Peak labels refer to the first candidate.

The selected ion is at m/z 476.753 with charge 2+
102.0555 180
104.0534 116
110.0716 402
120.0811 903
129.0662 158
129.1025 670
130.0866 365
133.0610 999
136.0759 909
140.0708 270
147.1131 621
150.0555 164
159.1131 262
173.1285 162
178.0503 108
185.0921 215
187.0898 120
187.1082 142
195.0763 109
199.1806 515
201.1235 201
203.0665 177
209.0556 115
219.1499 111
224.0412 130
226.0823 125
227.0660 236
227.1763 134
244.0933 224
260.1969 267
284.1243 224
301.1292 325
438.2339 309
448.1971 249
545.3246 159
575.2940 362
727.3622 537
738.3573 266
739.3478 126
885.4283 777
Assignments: none made
Putative peptide: unknown
Measured neutral mass: 951.491 Da

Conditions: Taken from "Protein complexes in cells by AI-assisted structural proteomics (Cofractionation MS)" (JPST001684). Sample organism: Bacillus subtilis subsp. subtilis str. 168. Sample conditions: strain: 168. Digest: trypsin. Measurements were performed with Q Exactive as the instrument.